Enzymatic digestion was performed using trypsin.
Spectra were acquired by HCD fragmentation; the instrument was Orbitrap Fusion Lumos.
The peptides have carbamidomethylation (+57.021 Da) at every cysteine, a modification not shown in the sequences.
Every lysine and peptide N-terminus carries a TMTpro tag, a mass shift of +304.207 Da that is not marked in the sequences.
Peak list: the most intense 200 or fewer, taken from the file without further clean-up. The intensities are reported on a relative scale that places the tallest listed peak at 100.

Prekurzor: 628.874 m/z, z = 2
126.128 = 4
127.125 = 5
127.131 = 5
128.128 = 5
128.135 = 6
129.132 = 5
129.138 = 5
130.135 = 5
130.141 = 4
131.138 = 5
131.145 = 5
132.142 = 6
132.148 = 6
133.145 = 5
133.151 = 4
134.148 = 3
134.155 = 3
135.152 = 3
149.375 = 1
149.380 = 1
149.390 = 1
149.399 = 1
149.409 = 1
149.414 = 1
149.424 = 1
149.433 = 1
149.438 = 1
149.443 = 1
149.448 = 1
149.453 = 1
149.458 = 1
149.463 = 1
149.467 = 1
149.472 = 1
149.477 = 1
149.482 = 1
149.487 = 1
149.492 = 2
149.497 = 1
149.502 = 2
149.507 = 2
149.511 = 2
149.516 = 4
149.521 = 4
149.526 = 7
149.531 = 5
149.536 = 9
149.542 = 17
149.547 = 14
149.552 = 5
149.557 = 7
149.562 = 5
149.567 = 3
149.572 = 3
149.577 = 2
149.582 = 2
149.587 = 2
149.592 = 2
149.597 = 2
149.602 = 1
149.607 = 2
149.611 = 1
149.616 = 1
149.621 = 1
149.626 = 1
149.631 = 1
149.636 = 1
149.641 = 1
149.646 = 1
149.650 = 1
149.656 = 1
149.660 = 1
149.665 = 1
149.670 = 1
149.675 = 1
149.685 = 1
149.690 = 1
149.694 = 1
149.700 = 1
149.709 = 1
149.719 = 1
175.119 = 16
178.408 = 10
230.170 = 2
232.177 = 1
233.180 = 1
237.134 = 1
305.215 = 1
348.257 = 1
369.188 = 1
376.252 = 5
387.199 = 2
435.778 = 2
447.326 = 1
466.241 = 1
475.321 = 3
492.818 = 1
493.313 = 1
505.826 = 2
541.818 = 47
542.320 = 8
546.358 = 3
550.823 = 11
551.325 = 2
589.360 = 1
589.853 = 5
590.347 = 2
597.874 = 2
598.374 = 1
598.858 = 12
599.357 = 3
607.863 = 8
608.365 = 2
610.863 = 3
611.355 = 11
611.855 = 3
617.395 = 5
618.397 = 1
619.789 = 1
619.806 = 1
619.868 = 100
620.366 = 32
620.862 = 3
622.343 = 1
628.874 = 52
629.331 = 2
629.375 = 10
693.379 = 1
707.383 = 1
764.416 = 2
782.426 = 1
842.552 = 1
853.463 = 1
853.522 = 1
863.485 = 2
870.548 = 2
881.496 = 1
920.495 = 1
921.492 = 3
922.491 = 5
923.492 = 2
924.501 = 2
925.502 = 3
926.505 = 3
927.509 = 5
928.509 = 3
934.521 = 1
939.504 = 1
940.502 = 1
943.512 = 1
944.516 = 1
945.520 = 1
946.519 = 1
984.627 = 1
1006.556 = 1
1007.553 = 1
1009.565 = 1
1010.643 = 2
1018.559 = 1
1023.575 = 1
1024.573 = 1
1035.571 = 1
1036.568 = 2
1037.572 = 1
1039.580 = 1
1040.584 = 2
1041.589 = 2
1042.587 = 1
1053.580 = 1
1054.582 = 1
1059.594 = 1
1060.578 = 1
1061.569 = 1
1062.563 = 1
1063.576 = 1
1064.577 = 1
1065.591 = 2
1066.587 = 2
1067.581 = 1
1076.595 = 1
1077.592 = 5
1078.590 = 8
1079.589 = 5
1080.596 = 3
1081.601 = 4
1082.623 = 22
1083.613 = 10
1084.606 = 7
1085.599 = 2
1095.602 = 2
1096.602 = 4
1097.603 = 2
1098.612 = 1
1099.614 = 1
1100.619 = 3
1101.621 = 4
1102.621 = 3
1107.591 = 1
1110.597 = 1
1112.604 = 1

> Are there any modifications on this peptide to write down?
None.

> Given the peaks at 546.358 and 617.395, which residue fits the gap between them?
A residue mass of 71.037, that of alanine (A), matches the observed gap of 71.037.

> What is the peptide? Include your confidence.
AVAAPRPDR
Est. probability: 0.90
Competing matches: n/a

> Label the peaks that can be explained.
619.868  precursor-H2O(2+)
628.874  precursor(2+)
541.818  b8(2+)
620.366  precursor-H2O(2+) M+1
1082.623  b8
175.119  y1
629.375  precursor(2+) M+1
542.320  b8(2+) M+1
132.148  reporter
132.142  reporter
128.135  reporter
131.145  reporter
129.132  reporter
127.131  reporter
376.252  b1
128.128  reporter
131.138  reporter
127.125  reporter
130.135  reporter
129.138  reporter
133.145  reporter
617.395  b4
130.141  reporter
126.128  reporter
133.151  reporter
135.152  reporter
134.155  reporter
134.148  reporter
475.321  b2
546.358  b3
863.485  y8-H2O
870.548  b6
435.778  b6(2+)
387.199  y3
764.416  y7-H2O
622.343  y5-H2O
369.188  y3-H2O
693.379  y6-H2O
348.257  a1
305.215  intact tag
853.522  b6-NH3
466.241  int. PRPD
842.552  a6
782.426  y7
881.496  y8
618.397  b4 M+1
447.326  a2

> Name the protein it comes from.
Cold shock domain-containing protein E1 (CSDE1, O75534), residues 744 to 752.

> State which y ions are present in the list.
y1, y3, y7 and y8.